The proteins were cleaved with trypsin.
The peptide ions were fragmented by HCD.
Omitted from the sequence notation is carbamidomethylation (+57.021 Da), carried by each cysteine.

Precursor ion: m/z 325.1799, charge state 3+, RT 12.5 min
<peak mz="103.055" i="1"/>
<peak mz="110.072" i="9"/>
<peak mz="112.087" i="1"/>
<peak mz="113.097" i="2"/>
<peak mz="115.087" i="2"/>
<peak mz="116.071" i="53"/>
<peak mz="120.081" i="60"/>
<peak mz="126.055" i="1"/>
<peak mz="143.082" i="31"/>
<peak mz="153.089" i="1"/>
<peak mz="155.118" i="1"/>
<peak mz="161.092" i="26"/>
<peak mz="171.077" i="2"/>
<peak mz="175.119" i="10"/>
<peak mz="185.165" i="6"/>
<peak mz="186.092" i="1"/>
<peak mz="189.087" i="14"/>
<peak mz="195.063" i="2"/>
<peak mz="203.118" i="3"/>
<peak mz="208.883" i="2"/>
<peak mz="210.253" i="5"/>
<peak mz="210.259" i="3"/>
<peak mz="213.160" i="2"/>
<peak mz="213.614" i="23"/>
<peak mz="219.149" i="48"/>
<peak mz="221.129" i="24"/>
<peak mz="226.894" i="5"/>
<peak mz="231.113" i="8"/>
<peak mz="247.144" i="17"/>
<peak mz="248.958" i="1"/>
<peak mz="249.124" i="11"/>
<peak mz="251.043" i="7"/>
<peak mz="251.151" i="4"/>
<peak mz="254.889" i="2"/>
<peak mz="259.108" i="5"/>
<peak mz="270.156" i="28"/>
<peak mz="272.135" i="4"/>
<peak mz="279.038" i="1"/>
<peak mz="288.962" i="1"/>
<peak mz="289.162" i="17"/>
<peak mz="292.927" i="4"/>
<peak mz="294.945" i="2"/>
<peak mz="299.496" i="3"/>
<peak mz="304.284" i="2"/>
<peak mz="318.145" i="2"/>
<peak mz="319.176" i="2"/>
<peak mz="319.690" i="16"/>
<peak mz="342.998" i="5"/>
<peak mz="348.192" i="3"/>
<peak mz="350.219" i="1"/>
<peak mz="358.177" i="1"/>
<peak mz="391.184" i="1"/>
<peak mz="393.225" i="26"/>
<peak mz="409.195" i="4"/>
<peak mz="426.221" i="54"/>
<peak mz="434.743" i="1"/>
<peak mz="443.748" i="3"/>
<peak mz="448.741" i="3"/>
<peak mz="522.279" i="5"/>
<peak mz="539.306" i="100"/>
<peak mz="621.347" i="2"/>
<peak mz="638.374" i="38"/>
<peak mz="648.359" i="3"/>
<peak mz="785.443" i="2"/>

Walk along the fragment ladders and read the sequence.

Neutral mass 972.518 Da (precursor m/z 325.1799, 3+).

y ladder as read from the C-terminus, with water plus a proton (19.018) as the base:
y1 175.119: +156.101 = R
y2 289.162: +114.043 = N
y3 426.221: +137.059 = H
y4 539.306: +113.085 = L/I
y5 638.374: +99.068 = V
y6 785.443: +147.069 = F
The last y ion falls 188.08 short of MH+, which corresponds to a gap that may be S + T (this step gives no order)

These singly charged ions give only part of the sequence: <188.08>FVLHNR. L = Leu or Ile.

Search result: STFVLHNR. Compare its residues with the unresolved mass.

188.08 Da is ST, whose residues add up to 188.080.
Calculated mass 972.514 Da; observed 972.518 Da.

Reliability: confident, 99%
Peaks accounted for: [(175.119, "y_1"), (289.162, "y_2"), (426.221, "y_3"), (213.614, "y_3^2"), (539.306, "y_4"), (270.156, "y_4^2"), (638.374, "y_5"), (319.690, "y_5^2"), (785.443, "y_6"), (393.225, "y_6^2"), (443.748, "y_7^2"), (189.087, "b_2"), (272.135, "y_2-NH3"), (409.195, "y_3-NH3"), (522.279, "y_4-NH3"), (621.347, "y_5-NH3"), (434.743, "y_7-H2O^2"), (171.077, "b_2-H2O"), (318.145, "b_3-H2O"), (161.092, "a_2"), (319.176, "p-H2O^3"), (185.165, "VL-CO internal"), (213.160, "VL internal"), (219.149, "FV-CO internal"), (221.129, "TF-CO internal"), (231.113, "TF-H2O internal"), (247.144, "FV internal"), (249.124, "TF internal"), (251.151, "LH internal"), (348.192, "TFV internal"), (350.219, "VLH internal"), (110.072, "immonium H"), (112.087, "immonium R-NH3"), (120.081, "immonium F")]